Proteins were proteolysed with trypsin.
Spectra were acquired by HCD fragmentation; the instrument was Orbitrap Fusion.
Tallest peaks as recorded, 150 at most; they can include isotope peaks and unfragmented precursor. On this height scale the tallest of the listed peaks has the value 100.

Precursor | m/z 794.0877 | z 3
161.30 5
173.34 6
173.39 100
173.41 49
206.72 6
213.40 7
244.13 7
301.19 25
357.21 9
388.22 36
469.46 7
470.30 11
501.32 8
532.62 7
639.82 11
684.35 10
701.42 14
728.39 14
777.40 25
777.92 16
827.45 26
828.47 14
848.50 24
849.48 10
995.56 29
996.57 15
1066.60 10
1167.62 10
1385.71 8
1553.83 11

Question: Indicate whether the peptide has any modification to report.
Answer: Yes. What should be reported: deamidation on Q7.

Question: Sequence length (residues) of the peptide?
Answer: Length: 23 residues.

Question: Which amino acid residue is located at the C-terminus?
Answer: Lysine [K].

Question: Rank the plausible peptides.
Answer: TAALLEQ[+0.9840]VPGMTTAFFSILSPGK
P(correct): 95%

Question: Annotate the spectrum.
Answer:
244.13,b3
301.19,y3
357.21,b4
388.22,y4
470.30,b5
701.42,y7
728.39,b7
777.40,y15++
827.45,b8
848.50,y8
995.56,y9
996.57,y9 isotope
1066.60,y10
1167.62,y11
1385.71,b14
1553.83,y15

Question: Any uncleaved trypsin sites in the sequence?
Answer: No.

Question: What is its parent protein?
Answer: Aspartyl/asparaginyl beta-hydroxylase (FEAC_21390, A0A0D8FS92), residues 134 to 156.